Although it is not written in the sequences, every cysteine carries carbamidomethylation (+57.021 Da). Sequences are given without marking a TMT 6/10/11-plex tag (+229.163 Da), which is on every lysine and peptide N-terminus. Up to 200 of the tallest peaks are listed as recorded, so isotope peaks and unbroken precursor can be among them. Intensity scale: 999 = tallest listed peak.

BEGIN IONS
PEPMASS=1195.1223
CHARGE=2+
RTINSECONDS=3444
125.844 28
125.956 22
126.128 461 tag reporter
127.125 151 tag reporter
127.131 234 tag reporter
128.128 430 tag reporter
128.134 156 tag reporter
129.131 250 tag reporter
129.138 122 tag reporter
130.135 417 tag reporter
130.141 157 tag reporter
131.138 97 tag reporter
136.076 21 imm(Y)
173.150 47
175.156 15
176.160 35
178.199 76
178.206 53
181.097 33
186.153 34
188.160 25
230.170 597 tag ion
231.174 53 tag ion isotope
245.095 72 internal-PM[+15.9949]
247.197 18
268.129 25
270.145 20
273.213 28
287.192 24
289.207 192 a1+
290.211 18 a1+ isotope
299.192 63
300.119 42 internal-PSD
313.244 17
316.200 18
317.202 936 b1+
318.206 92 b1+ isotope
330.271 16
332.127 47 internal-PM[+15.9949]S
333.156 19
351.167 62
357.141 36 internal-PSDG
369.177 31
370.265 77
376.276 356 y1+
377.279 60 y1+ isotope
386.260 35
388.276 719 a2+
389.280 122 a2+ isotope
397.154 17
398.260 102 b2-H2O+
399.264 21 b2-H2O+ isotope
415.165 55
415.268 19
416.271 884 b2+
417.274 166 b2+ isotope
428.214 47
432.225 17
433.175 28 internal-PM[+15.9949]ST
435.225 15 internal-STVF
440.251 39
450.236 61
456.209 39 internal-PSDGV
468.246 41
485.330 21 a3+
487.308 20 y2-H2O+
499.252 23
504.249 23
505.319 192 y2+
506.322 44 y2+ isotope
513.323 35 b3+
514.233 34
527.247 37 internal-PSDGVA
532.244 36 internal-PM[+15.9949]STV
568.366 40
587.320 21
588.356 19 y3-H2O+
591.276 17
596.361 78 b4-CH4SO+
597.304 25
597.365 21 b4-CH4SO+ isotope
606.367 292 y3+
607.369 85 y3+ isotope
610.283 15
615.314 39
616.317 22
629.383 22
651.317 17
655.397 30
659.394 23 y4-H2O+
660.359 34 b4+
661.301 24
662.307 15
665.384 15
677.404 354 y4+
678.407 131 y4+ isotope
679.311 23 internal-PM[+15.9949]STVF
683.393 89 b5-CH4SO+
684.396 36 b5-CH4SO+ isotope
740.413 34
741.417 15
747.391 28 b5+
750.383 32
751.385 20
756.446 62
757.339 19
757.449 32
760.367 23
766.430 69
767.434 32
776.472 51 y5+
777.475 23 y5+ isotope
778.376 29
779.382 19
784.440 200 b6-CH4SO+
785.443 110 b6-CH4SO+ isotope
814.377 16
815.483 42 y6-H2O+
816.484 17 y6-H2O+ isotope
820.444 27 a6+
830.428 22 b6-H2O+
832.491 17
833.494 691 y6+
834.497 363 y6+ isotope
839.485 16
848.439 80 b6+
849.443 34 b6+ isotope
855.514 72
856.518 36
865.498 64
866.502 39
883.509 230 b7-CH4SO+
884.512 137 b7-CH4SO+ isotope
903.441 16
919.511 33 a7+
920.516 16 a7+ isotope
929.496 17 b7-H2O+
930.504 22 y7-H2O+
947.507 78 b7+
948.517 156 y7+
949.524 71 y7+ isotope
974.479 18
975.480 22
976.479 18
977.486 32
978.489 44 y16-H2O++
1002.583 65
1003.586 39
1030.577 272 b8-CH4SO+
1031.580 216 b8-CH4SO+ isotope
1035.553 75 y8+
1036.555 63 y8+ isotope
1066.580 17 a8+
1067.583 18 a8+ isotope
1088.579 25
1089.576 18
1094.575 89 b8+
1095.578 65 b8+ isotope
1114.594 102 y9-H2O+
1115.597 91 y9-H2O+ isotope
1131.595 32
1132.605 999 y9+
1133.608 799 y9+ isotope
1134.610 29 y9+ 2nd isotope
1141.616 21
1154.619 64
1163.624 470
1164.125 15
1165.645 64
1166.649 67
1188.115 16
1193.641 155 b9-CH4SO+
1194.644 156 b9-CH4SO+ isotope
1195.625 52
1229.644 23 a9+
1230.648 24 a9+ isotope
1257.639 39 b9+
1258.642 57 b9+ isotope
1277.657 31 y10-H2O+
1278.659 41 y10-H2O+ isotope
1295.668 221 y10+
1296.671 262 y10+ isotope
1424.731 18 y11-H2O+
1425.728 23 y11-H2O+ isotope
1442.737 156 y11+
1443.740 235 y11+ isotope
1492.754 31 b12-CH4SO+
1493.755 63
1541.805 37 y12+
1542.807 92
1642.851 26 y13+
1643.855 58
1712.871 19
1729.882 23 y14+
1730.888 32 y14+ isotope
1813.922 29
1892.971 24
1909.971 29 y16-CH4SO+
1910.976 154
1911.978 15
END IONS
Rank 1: SVPM[+15.9949]STVFYPSDGVATEK
P(correct): 0.99
Not ruled out: none close
PTMs: oxidation on M4 | Molecular formula: C101[13C]8H171N21[15N]2O34S | Theoretical neutral mass: 2388.2289 Da | Intensity explained: 81% | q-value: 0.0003 | Protein's organism: Mus musculus | Order not shown by the fragments: none

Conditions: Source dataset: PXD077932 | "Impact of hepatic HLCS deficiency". Sample source (organism): Mus musculus. Recorded for this sample: run type: fraction series; material: liver; genotype: Hlcs floxed; time: 24 h fasted; tmt mix: eGFP-injected control and iCre-injected Hlcs liver knockout; fraction: 3. Proteins were proteolysed with trypsin. Instrument = Orbitrap Fusion Lumos; fragmentation = HCD.